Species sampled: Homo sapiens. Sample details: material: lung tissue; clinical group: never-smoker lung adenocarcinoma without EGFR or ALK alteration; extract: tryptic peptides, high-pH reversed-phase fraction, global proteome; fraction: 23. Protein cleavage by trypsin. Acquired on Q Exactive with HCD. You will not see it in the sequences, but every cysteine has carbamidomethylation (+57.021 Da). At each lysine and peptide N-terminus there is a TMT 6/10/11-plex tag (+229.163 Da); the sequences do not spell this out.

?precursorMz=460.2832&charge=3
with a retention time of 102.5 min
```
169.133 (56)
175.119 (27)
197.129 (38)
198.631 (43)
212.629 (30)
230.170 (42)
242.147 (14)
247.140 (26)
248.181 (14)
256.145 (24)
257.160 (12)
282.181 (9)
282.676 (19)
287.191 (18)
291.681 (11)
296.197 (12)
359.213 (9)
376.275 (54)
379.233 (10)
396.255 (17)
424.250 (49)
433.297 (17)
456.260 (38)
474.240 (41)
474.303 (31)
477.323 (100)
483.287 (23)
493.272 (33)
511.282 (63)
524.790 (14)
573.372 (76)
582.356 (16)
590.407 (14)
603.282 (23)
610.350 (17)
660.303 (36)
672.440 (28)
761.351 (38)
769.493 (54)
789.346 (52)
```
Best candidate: GHSVPVVTVVR
Match confidence: high, 99%
Modifications: only the fixed ones | Chemical formula: C59[13C]4H108N17[15N]O16 | Theoretical neutral mass: 1377.8295 Da | Bond coverage: 8 of 10 | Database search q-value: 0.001 | Organism: Homo sapiens | Order not fixed by the main ion series: T8-V10
Peak labels: 169.133 = int(VP-CO), 175.119 = y1, 197.129 = int(VP), 212.629 = b2²⁺, 230.170 = tag ion, 247.140 = b3-H2O²⁺, 256.145 = b3²⁺, 257.160 = y2-NH3, 287.191 = b1, 296.197 = int(VPV), 396.255 = a2, 424.250 = b2, 474.303 = y4, 483.287 = a3, 493.272 = b3-H2O, 511.282 = b3, 573.372 = y5, 582.356 = a4, 610.350 = b4, 672.440 = y6, 769.493 = y7